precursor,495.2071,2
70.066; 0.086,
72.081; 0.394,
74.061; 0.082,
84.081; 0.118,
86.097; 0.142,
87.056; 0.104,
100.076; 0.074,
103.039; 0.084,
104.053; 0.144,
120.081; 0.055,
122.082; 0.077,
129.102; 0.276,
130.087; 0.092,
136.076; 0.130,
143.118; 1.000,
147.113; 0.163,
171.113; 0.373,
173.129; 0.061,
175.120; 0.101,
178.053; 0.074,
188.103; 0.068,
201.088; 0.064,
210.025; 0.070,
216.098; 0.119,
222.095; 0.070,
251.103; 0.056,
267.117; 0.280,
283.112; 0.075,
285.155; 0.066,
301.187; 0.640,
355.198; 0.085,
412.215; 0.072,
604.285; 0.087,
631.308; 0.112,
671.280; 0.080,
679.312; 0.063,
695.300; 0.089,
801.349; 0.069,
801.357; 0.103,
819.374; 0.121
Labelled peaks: imm. K-NH3 at 84.081; imm. M at 104.053; y1-H2O at 129.102; y1-NH3 at 130.087; imm. Y at 136.076; y1 at 147.113; a2 at 283.112; y7 at 679.312
Best hit: M(+15.99)YAESGGMK
Reliability: uncertain, 50%
Other contenders: MYAESGGM(+15.99)K (uncertain, 40%)
Same sequence; the site is what is uncertain.
Organism: Saccharomyces cerevisiae

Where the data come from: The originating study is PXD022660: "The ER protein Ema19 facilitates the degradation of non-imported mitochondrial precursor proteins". Species in the dataset: Chlamydomonas reinhardtii and Saccharomyces cerevisiae. Sample conditions: material: cell lysate; medium: full medium with 2% glucose; extract: GFP-Trap co-immunoprecipitation, on-bead tryptic digest. Cleaved with trypsin. Run on Q Exactive HF. The software merged each recognised isotope cluster into one peak at charge 1.